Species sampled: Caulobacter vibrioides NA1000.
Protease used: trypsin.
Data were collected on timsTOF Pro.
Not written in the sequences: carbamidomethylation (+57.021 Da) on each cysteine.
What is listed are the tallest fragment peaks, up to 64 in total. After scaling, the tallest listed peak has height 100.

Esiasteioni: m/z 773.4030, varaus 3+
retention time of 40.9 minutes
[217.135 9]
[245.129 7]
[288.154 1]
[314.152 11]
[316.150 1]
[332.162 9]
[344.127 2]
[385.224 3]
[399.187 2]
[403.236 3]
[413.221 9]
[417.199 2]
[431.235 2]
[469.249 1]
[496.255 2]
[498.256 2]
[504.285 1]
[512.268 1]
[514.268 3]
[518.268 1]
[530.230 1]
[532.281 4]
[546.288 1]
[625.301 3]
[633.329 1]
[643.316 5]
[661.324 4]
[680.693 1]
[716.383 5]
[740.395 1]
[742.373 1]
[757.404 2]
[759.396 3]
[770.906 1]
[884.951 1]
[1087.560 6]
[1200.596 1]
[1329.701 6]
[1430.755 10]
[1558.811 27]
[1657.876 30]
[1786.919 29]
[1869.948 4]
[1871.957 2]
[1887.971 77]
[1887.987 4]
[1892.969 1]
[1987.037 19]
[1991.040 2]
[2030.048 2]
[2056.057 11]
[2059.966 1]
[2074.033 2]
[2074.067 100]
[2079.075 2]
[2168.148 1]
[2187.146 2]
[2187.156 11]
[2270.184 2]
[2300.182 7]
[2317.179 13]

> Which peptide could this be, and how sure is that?
MLSVTEVQTLQSMIGRPNTGR
Probability: 99%

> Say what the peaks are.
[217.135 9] a2
[245.129 7] b2
[288.154 1] SVT internal
[314.152 11] b3-H2O
[316.150 1] ?
[332.162 9] b3
[344.127 2] ?
[385.224 3] ?
[399.187 2] ?
[403.236 3] a4
[413.221 9] b4-H2O
[417.199 2] SVTE internal
[431.235 2] b4
[469.249 1] RPNT internal
[496.255 2] ?
[498.256 2] ?
[504.285 1] a5
[512.268 1] ?
[514.268 3] b5-H2O
[518.268 1] ?
[530.230 1] ?
[532.281 4] b5
[546.288 1] ?
[625.301 3] ?
[633.329 1] a6
[643.316 5] b6-H2O
[661.324 4] b6
[680.693 1] ?
[716.383 5] ?
[740.395 1] ?
[742.373 1] b7-H2O
[757.404 2] y7
[759.396 3] ?
[770.906 1] y14-H2O(2+)
[884.951 1] y16-H2O(2+)
[1087.560 6] ?
[1200.596 1] ?
[1329.701 6] y12
[1430.755 10] y13
[1558.811 27] y14
[1657.876 30] y15
[1786.919 29] y16
[1869.948 4] y17-H2O
[1871.957 2] b17
[1887.971 77] y17
[1887.987 4] ?
[1892.969 1] ?
[1987.037 19] y18
[1991.040 2] ?
[2030.048 2] ?
[2056.057 11] y19-H2O
[2059.966 1] ?
[2074.033 2] ?
[2074.067 100] y19
[2079.075 2] ?
[2168.148 1] ?
[2187.146 2] ?
[2187.156 11] y20
[2270.184 2] ?
[2300.182 7] ?
[2317.179 13] ?